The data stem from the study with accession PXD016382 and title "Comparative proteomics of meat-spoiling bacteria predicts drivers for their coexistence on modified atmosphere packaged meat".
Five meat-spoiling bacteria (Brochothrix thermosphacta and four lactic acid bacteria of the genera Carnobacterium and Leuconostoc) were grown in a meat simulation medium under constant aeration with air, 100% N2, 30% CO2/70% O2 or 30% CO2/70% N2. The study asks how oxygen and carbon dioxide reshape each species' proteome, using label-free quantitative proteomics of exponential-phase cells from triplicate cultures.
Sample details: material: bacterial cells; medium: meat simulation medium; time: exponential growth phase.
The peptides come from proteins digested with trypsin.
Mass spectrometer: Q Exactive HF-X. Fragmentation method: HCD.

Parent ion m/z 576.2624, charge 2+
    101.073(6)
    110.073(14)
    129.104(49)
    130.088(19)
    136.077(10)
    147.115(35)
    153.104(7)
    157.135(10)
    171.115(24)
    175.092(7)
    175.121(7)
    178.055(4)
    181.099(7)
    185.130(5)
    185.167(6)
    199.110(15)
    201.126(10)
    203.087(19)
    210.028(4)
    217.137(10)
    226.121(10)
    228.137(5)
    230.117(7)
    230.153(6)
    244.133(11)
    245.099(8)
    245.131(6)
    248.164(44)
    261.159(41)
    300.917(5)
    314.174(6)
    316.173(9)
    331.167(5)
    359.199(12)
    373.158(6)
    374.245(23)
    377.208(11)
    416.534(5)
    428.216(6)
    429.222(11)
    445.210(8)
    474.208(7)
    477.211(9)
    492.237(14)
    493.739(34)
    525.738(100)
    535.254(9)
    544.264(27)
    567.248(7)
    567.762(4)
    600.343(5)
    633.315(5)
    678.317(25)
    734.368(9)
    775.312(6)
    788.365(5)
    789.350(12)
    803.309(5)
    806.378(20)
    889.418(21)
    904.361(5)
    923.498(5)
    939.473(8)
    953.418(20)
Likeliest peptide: TPM[Oxidation]QWDETK
Certainty: confident
Not ruled out: none close
Mods: oxidation on M3
Chemical formula: C49H74N12O18S
Calculated monoisotopic mass: 1150.4965 Da
Share of listed intensity explained: 64%
Backbone bonds with an ion: 8 of 8
Observed mass: 1150.510 Da
Order taken from the database: none
Labelled peaks:
101.073 Q immonium
129.104 y1-H2O
130.088 y1-NH3
147.115 y1
171.115 a2
181.099 b2-H2O
199.110 b2
230.153 y2-H2O
245.099 int(PM[Oxidation])
248.164 y2
359.199 y3-H2O
373.158 int(PM[Oxidation]Q)
377.208 y3
445.210 y7-CH4SO^2
474.208 b4
477.211 y7^2
492.237 y4
493.739 y8-CH4SO^2
525.738 y8^2
544.264 p-CH4SO^2
678.317 y5
775.312 b6
788.365 y6-H2O
789.350 y6-NH3
803.309 int(PM[Oxidation]QWDE)
806.378 y6
889.418 y7-CH4SO
904.361 b7
953.418 y7